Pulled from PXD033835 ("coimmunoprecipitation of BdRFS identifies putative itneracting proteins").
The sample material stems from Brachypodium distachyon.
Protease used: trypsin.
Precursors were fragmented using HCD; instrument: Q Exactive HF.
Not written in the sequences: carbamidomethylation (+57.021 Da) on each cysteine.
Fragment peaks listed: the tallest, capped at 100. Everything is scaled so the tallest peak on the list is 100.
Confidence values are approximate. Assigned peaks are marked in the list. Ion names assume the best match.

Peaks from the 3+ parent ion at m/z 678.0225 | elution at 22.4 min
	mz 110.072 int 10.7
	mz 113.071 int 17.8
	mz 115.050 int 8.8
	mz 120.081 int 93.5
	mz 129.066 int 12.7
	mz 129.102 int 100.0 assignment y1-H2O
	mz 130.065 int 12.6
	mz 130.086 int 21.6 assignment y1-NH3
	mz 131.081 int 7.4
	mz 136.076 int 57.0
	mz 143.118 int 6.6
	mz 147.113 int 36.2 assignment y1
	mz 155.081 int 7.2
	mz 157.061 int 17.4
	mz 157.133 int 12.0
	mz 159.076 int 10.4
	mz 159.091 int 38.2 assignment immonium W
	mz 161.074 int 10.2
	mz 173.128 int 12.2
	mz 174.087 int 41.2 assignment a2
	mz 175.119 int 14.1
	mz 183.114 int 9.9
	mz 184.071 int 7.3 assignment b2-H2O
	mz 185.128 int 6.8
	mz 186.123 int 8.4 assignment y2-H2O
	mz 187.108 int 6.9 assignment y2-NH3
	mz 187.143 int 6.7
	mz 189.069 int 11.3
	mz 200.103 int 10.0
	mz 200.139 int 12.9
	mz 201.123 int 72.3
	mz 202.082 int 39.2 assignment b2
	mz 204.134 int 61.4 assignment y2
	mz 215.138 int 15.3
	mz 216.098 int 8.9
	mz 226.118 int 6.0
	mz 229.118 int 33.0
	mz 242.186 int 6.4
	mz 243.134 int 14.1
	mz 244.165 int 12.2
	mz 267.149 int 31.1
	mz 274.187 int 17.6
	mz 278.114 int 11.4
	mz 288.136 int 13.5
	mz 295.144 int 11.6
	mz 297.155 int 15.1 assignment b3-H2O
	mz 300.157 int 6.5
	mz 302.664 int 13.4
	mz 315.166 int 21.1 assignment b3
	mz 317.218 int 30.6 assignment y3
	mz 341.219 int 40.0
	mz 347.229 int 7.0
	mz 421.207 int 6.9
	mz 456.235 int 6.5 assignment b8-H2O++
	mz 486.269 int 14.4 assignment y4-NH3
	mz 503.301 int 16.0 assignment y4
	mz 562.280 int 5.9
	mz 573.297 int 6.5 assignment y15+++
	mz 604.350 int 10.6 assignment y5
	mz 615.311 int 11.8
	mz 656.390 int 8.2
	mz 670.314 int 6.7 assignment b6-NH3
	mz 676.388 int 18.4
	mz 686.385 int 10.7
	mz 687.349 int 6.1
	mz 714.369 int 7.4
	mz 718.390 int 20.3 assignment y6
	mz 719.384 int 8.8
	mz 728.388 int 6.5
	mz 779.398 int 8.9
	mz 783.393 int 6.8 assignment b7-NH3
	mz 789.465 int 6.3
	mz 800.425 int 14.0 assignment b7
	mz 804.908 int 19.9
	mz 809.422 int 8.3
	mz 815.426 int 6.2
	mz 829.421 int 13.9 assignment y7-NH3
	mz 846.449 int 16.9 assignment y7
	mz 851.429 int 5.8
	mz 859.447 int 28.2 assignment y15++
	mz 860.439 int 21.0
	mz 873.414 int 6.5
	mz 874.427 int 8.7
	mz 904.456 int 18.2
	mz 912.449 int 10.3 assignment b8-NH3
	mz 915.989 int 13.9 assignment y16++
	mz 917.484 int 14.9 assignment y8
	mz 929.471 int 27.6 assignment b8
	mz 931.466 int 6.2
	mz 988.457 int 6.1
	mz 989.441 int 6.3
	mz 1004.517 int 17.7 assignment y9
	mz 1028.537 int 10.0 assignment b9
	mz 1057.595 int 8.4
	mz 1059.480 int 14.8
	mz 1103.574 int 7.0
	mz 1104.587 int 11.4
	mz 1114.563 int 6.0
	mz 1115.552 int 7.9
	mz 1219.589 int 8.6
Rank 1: NSLTDRIEVSAQNTWIGK
P(correct): 99%
Could also be: none found
Calculated mass: 2031.0385 Da; Mass error: +3.5 ppm; Backbone bonds with an ion: 13 of 17; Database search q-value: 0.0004; Protein's organism: Brachypodium distachyon; Measured neutral mass: 2031.046 Da; Residues the ladder does not order: N1-S2, T4-I7